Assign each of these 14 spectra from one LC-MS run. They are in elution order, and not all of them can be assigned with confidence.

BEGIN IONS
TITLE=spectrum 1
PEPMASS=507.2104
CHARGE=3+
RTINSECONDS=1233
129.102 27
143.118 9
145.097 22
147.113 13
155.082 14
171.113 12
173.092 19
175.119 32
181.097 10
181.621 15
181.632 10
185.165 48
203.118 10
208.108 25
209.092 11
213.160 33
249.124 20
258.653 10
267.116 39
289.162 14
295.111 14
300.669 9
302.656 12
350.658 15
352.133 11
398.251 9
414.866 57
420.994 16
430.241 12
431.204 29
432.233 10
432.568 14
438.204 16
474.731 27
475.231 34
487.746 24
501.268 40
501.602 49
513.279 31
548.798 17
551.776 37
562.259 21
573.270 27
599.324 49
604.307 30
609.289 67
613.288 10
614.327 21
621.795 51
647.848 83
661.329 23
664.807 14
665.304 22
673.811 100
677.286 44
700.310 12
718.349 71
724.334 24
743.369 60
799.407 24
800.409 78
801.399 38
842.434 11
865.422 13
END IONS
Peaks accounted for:
* 147.113 = y1 +K
* 700.310 = y6
* 350.658 = y6(2+)
* 129.102 = y1-18
* 438.204 = y4-18
Interpretation: ENQEDGFPM[+15.9949]HDGK
Confidence: possible

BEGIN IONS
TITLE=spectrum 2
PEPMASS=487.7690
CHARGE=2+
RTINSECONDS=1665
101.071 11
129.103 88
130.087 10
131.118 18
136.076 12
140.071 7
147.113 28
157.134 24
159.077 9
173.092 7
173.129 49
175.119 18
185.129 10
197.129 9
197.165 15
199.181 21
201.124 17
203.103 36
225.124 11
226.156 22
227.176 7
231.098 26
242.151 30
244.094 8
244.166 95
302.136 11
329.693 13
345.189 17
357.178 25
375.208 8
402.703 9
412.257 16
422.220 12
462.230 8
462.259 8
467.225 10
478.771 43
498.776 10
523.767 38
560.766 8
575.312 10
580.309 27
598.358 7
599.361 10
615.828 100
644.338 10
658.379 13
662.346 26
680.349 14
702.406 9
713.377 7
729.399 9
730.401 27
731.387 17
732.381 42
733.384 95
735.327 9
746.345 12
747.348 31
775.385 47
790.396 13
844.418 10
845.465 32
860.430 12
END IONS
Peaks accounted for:
* 175.119 = y1 +R
* 462.230 = y4 +EAS
* 575.312 = y5 +I
* 662.346 = y6 +S
* 733.384 = y7 +A
* 242.151 = b2 +LQ
* 713.377 = b7
* 644.338 = y6-18
* 844.418 = y8-17
* 422.220 = y8-18(2+)
* 225.124 = b2-17
* 478.771 = precursor-18(2+)
* 101.071 = imm Q
Interpretation: LQASIEASR
Confidence: confident
Precursor error: +4.3 ppm
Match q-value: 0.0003
Order not fixed by the main ion series: L1-Q2, E6-A7

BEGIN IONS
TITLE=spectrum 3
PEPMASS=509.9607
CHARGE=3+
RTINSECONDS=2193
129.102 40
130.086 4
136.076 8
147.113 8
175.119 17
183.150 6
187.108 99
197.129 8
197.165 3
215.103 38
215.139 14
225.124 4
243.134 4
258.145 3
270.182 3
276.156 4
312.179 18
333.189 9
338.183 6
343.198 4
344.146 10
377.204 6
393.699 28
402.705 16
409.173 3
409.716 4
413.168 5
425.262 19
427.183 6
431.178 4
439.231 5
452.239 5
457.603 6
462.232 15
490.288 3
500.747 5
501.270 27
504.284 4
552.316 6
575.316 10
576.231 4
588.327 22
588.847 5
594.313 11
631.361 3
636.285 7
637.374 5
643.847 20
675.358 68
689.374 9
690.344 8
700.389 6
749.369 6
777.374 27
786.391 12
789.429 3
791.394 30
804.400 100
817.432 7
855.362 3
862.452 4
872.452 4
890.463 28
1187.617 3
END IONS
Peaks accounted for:
* 175.119 = y1 +R
* 338.183 = y2 +Y
* 439.231 = y3 +T
* 552.316 = y4 +I
* 689.374 = y5 +H
* 817.432 = y6 +Q
* 1187.617 = y10
* 594.313 = y10(2+)
* 643.847 = y11(2+) +V
* 700.389 = y12(2+) +I
* 504.284 = precursor-17(3+)
* 136.076 = imm Y
Interpretation: KIVGAEIQHITYR
Confidence: probable
Precursor error: +2.2 ppm
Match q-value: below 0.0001
Order not fixed by the main ion series: G4-I7
Likely co-fragmented peptide: DVESYIHR (2+, m/z 509.75): b2 215.103, y2 312.179, b3 344.146, y3 425.262, b4 431.178, y4 588.327, y5 675.358, y6 804.400

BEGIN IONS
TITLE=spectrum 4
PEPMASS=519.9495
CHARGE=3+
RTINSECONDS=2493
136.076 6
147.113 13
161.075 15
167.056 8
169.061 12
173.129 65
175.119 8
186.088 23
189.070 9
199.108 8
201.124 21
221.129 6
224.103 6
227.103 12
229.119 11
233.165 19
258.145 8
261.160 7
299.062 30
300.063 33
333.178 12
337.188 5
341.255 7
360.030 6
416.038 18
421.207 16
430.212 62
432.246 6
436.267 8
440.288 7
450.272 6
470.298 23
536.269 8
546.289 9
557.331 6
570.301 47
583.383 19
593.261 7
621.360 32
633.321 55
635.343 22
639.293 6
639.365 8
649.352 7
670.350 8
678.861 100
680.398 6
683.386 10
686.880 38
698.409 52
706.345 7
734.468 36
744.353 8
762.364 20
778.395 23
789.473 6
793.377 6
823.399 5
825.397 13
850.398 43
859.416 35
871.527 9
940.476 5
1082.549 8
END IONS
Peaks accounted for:
* 175.119 = y1 +R
* 734.468 = y6
* 871.527 = y7 +H
* 436.267 = y7(2+)
* 557.331 = y9(2+) +LE
* 621.360 = y11(2+) +GA
* 686.880 = y12(2+) +M
* 186.088 = b2 +GQ
* 261.160 = y4-17(2+)
* 169.061 = b2-17
Interpretation: GQMGALEHPVLIHR
Confidence: probable
Precursor error: +1.3 ppm
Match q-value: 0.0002
Order not fixed by the main ion series: G1-Q2, G4-A5, L6-E7, P9-H13
Likely co-fragmented peptide: KLVEIDPESNVGEK (3+, m/z 519.61): y1 147.113, y3 333.178, b3 341.255, y4 432.246, b4 470.298, y5 546.289, b5 583.383, y6 633.321, b6 698.409, y7 762.364, y8 859.416

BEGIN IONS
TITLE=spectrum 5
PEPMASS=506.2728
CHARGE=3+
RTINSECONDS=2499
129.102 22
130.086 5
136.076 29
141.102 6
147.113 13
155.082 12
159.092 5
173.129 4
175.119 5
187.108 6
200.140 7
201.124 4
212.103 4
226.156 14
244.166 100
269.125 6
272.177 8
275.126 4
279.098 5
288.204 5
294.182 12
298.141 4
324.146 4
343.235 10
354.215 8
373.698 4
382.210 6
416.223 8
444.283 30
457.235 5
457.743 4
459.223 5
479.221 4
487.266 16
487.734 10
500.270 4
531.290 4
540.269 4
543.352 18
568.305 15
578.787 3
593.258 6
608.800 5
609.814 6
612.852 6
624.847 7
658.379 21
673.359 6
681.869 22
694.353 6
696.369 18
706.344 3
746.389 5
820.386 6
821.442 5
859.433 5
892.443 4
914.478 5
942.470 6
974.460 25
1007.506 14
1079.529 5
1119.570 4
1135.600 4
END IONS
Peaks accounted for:
* 147.113 = y1 +K
* 244.166 = y2 +P
* 343.235 = y3 +V
* 444.283 = y4 +T
* 543.352 = y5 +V
* 272.177 = y5(2+)
* 658.379 = y6 +D
* 821.442 = y7 +Y
* 1007.506 = y9 +GE
* 1135.600 = y10 +K
* 568.305 = y10(2+)
* 624.847 = y11(2+) +I
* 681.869 = y12(2+) +N
* 487.266 = y13(3+) +P
* 155.082 = b2 +GP
* 269.125 = b3 +N
* 382.210 = b4 +I
* 696.369 = b7 +KGE
* 859.433 = b8 +Y
* 974.460 = b9 +D
* 487.734 = b9(2+)
* 129.102 = y1-18
* 130.086 = y1-17
* 226.156 = y2-18
* 673.359 = y12-17(2+)
* 479.221 = b9-17(2+)
* 578.787 = b11-18(2+)
* 354.215 = a4
* 500.270 = precursor-18(3+)
* 173.129 = internal-VT-28
* 201.124 = internal-VT
* 212.103 = internal-PN
* 279.098 = internal-YD
* 136.076 = imm Y
Interpretation: GPNIKGEYDVTVPK
Confidence: confident
Precursor error: +2.1 ppm
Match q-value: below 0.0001
Order not fixed by the main ion series: G6-E7

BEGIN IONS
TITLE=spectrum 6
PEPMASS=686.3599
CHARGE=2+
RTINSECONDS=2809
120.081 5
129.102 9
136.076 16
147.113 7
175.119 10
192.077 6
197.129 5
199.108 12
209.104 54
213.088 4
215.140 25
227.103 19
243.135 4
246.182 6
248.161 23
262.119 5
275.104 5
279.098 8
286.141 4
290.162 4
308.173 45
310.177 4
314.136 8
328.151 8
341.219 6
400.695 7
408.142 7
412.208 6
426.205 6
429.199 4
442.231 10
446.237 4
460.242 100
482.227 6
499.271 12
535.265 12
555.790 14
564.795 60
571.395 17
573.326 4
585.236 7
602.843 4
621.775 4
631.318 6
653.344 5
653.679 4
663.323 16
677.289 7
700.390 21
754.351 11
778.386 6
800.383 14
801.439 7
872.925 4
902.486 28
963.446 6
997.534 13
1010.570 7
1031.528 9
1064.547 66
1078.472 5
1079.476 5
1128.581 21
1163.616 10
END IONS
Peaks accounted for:
* 147.113 = y1 +K
* 310.177 = y2 +Y
* 585.236 = y4 +C[+57.0215]D
* 1064.547 = y9
* 1163.616 = y10 +V
* 209.104 = b2 +AH
* 308.173 = b3 +V
* 129.102 = y1-18
* 290.162 = b3-18
* 136.076 = imm Y
Interpretation: AHVPLVAVC[+57.0215]DYK
Confidence: probable
Precursor error: +2.6 ppm
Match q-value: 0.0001
Order not fixed by the main ion series: A1-H2, P4-V8, C9-D10
Likely co-fragmented peptide: EIPETTPVEEVK (2+, m/z 685.86): b2 243.135, y2 246.182, y6 700.390, y7 801.439, y8 902.486, y9 1031.528, y10 1128.581

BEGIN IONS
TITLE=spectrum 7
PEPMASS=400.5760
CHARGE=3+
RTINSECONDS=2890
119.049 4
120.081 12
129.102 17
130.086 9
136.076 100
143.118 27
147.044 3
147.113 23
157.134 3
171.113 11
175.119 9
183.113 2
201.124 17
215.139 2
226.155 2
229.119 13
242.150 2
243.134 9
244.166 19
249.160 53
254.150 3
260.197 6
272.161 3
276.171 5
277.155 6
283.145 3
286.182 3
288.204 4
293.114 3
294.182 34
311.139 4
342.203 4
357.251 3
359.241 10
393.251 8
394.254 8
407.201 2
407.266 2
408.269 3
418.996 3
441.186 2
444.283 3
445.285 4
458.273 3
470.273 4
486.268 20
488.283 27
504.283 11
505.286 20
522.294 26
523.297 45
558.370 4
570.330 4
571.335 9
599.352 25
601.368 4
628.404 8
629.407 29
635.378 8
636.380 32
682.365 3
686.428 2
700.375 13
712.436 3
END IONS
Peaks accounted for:
* 175.119 = y1 +R
* 288.204 = y2 +I
* 359.241 = y3 +A
* 488.283 = y4 +E
* 601.368 = y5 +I
* 486.268 = b4
* 599.352 = b5 +L
* 712.436 = b6 +I
* 470.273 = y4-18
* 458.273 = a4
Interpretation: LRSELIEAIR
Confidence: probable
Precursor error: +2.3 ppm
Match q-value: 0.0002
Order not fixed by the main ion series: L1-E4
Likely co-fragmented peptide: AVAISLPK (2+, m/z 399.76): y1 147.113, b2 171.113, b3 242.150, y2 244.166, y3 357.251, y4 444.283, y6 628.404

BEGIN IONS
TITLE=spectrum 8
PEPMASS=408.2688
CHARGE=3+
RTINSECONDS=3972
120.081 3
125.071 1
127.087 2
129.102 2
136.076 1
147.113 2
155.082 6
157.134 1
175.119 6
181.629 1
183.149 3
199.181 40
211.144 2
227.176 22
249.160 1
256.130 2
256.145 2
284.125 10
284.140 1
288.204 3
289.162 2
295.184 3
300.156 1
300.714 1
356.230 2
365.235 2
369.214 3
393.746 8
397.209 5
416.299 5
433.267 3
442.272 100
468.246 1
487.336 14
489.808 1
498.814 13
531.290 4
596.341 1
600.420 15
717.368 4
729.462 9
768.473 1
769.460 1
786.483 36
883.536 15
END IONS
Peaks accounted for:
* 175.119 = y1 +R
* 786.483 = y8
* 393.746 = y8(2+)
* 498.814 = y10(2+) +PL
* 227.176 = b2 +LL
* 768.473 = y8-18
* 769.460 = y8-17
* 489.808 = y10-18(2+)
* 199.181 = a2
Interpretation: LLPLLLGLASGR
Confidence: likely
Alternative assignments: LLLPLLGLASGR [unlikely]
These differ by one swap of neighbours.

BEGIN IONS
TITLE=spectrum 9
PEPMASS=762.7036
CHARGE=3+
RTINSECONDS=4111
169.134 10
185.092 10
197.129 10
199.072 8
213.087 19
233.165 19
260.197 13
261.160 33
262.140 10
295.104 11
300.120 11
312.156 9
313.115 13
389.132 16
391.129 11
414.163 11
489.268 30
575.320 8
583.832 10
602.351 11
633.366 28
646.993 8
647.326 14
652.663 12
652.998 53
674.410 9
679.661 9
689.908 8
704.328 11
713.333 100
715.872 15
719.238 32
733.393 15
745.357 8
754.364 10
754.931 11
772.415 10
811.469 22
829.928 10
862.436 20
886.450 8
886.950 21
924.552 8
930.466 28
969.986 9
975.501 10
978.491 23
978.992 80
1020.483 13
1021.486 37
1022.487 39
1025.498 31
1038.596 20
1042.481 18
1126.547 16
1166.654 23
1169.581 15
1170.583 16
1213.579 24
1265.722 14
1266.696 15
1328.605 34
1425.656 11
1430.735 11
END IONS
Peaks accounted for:
* 647.326 = y5
* 975.501 = y8 +TNI
* 1169.581 = y10 +GH
* 886.450 = y15(2+)
* 978.491 = y17(2+) +PS
* 652.663 = y17(3+)
* 969.986 = y17-17(2+)
* 199.072 = b2-18
* 313.115 = b3-18
* 1170.583 = y10+i
Interpretation: ESNPSNDIFLGHTNIEEIEK
Confidence: probable
Precursor error: +3.4 ppm
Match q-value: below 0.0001
Order not fixed by the main ion series: E1-N3, P4-S5, N6-L10, G11-H12, T13-I15, E16-K20
Likely co-fragmented peptide: VPDSTYEMIGGLDK (2+, m/z 762.87): b2 197.129, y2 262.140, b3 312.156, y5 489.268, y6 602.351, y7 733.393, y8 862.436, y9 1025.498, y10 1126.547, y11 1213.579, y12 1328.605, y13 1425.656

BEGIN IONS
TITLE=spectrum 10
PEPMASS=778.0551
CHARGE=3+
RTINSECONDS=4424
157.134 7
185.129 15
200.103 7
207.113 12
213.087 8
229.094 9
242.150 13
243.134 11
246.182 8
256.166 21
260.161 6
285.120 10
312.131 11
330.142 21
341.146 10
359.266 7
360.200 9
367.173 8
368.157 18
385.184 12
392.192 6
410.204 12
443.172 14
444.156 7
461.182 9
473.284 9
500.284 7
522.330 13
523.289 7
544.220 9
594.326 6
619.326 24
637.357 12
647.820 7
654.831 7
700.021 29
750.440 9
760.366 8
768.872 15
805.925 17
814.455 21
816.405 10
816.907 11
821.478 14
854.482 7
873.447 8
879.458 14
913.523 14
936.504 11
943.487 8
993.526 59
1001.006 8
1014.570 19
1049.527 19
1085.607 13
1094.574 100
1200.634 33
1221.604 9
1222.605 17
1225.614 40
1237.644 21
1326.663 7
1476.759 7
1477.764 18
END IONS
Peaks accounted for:
* 500.284 = y4
* 1237.644 = y11
* 619.326 = y11(2+)
* 805.925 = y15(2+)
* 879.458 = y16(2+) +F
* 943.487 = y17(2+) +Q
* 1001.006 = y18(2+) +D
* 1049.527 = y19(2+) +P
* 700.021 = y19(3+)
* 207.113 = a2
Interpretation: SFPDQFSTGKPPSLDEVPEVR
Confidence: probable
Precursor error: +2.2 ppm
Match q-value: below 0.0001
Order not fixed by the main ion series: S1-F2, S7-K10, P11-V17, P18-R21
Likely co-fragmented peptide: GGNTMTGDAIDYLVK (2+, m/z 777.88): b3 229.094, y2 246.182, b4 330.142, y3 359.266, b5 461.182, y4 522.330, y5 637.357, y6 750.440, y7 821.478, y8 936.504, y9 993.526, y10 1094.574, y11 1225.614, y12 1326.663

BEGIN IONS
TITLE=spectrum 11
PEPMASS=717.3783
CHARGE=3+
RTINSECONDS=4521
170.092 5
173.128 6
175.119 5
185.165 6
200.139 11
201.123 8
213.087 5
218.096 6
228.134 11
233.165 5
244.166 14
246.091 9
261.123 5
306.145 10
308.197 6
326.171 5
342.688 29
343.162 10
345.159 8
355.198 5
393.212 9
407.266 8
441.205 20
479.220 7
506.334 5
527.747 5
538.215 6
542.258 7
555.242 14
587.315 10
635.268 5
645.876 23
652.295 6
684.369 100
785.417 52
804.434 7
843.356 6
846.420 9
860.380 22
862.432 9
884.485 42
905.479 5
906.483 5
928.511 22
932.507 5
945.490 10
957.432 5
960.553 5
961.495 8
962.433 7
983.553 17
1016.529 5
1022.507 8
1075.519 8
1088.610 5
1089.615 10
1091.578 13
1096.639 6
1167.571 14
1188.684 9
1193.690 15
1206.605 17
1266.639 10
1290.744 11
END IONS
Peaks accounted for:
* 244.166 = y2 +PK
* 587.315 = y5 +SQQ
* 684.369 = y6 +P
* 342.688 = y6(2+)
* 785.417 = y7 +T
* 393.212 = y7(2+)
* 884.485 = y8 +V
* 983.553 = y9 +V
* 1096.639 = y10 +L
* 1193.690 = y11 +P
* 1290.744 = y12 +P
* 645.876 = y12(2+)
* 306.145 = b3 +AAY
* 860.380 = b8
* 957.432 = b9 +P
* 1167.571 = b11 +PL
* 1266.639 = b12 +V
* 355.198 = y3-17
* 843.356 = b8-17
* 173.128 = internal-VT-28
* 201.123 = internal-VT
* 213.087 = internal-PD
* 261.123 = internal-YP
* 308.197 = internal-PPL
* 326.171 = internal-PDL
* 343.162 = internal-LDN
* 407.266 = internal-PPLV
* 506.334 = internal-PPLVV
* 555.242 = internal-PDLDN
* 652.295 = internal-PDLDNP
Interpretation: AAYPDLDNPPLVVTPSQQPK
Confidence: confident
Precursor error: +3.5 ppm
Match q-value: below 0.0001
Order not fixed by the main ion series: A1-Y3, P4-N8, S16-Q18, P19-K20

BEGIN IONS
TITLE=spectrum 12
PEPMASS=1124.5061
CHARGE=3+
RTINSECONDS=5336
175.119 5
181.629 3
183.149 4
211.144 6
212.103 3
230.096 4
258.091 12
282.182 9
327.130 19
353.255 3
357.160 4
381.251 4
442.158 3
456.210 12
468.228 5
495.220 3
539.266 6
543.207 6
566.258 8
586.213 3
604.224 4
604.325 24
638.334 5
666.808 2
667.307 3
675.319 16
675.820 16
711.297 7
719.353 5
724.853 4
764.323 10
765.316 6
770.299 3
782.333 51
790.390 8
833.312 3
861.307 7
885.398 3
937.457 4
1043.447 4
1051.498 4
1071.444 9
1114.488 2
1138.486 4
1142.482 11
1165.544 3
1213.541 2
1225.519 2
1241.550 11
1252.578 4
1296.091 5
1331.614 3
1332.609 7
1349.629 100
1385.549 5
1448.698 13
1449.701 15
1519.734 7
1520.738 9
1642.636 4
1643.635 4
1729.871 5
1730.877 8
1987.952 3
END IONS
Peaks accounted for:
* 175.119 = y1 +R
* 604.325 = y5
* 719.353 = y6 +D
* 790.390 = y7 +A
* 937.457 = y8 +F
* 1051.498 = y9 +N
* 1165.544 = y10 +N
* 1252.578 = y11 +S
* 1349.629 = y12 +P
* 675.319 = y12(2+)
* 1448.698 = y13 +V
* 724.853 = y13(2+)
* 1519.734 = y14 +A
* 1729.871 = y16 +PL
* 543.207 = b5
* 711.297 = b7 +PA
* 782.333 = b8 +A
* 1138.486 = b11 +PC[+57.0215]V
* 1225.519 = b12 +S
* 1385.549 = b13 +C[+57.0215]
* 1642.636 = b15 +PC[+57.0215]
* 1331.614 = y12-18
* 1332.609 = y12-17
* 666.808 = y12-17(2+)
* 764.323 = b8-18
* 183.149 = internal-PL-28
* 211.144 = internal-PL
* 212.103 = internal-PN
* 230.096 = internal-PC[+57.0215]-28
* 258.091 = internal-PC[+57.0215]
* 282.182 = internal-PLA
* 327.130 = internal-DPN
* 357.160 = internal-PC[+57.0215]V
* 381.251 = internal-PLAV
* 442.158 = internal-DPND
* 468.228 = internal-PC[+57.0215]PL
* 495.220 = internal-PNDPA
* 539.266 = internal-PC[+57.0215]PLA
* 566.258 = internal-PNDPAA
* 604.224 = internal-PC[+57.0215]VSC[+57.0215]
* 638.334 = internal-PC[+57.0215]PLAV
* 667.307 = y12-17(2+)+i
* 675.820 = y12(2+)+i
* 1449.701 = y13+i
* 1520.738 = y14+i
* 1643.635 = b15+i
* 1730.877 = y16+i
Interpretation: TDPNDPAAPC[+57.0215]VSC[+57.0215]PC[+57.0215]PLAVPSNNFADGC[+57.0215]VLR
Confidence: confident
Precursor error: +3.7 ppm
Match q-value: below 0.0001
Order not fixed by the main ion series: T1-D5, P6-A7, P9-V11, P14-C15, P16-L17, G27-L30

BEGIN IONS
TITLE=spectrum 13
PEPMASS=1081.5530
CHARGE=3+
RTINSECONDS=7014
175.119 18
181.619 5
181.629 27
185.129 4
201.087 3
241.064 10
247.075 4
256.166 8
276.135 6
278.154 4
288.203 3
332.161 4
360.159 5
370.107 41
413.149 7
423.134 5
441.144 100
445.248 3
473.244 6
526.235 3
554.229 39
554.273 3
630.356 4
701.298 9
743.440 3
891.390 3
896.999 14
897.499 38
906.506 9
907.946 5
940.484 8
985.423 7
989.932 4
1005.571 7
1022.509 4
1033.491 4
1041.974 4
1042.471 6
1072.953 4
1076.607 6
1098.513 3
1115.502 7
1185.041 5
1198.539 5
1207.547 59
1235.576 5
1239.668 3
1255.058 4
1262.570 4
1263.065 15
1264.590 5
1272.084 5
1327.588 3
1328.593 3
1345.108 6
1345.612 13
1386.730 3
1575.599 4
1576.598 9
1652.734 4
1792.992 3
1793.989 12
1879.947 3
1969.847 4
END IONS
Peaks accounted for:
* 175.119 = y1 +R
* 630.356 = y5
* 743.440 = y6 +L
* 906.506 = y7 +Y
* 1005.571 = y8 +V
* 1076.607 = y9 +A
* 1239.668 = y10 +Y
* 1879.947 = y16
* 940.484 = y16(2+)
Interpretation: EGLQFIQSPLSYPGTQEQYAVYLQDLVR
Confidence: probable
Precursor error: +2.4 ppm
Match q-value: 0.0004
Order not fixed by the main ion series: E1-Y12, P13-Q18, Q24-V27

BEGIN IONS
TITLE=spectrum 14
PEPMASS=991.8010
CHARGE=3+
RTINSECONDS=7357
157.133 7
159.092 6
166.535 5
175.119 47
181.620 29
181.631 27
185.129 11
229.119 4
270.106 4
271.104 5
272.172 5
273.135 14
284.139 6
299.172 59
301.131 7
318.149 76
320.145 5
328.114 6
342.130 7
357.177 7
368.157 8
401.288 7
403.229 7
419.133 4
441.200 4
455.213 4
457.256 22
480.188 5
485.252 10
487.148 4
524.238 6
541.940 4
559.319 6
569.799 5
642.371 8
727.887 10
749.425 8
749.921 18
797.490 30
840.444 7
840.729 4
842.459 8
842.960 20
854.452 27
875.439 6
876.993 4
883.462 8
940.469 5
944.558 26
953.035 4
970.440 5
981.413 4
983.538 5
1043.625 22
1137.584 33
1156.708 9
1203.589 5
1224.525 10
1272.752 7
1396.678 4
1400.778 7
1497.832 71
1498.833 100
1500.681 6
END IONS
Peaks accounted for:
* 175.119 = y1 +R
* 272.172 = y2 +P
* 642.371 = y5 +WAL
* 854.452 = y7 +PD
* 1137.584 = y9 +PW
* 875.439 = y15(2+)
* 1224.525 = b11
* 159.092 = imm W
Interpretation: LLDDGFGM[+15.9949]DPFPDDLTAPWPDWALPR
Confidence: possible
Likely co-fragmented peptide: AINWPEDIVFPALDILR (2+, m/z 991.54): b2 185.129, b3 299.172, y3 401.288, b4 485.252, y7 797.490, y8 944.558, y9 1043.625, y10 1156.708, y12 1400.778, y13 1497.832

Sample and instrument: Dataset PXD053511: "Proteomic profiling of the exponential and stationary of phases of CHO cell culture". The sample under study is from Cricetulus griseus. Cells treated briefly with cycloheximide, pelleted, RIPA lysis with sonication, semi-automated SP3 tryptic digestion; nano-LC C18 (50 cm PepMap) 140 min gradient, Orbitrap Eclipse positive-mode DDA with HCD, Orbitrap MS2. Experimental condition: strain: CHO-K1GS (non-antibody producing); material: cell pellet; medium: CD FortiCHO with 4 mM L-glutamine; treatment: cycloheximide before harvest; dose: 100 µg/ml for 5 min; time: 96 h (exponential phase). The protease here was trypsin. Data were collected with HCD fragmentation on Orbitrap Eclipse.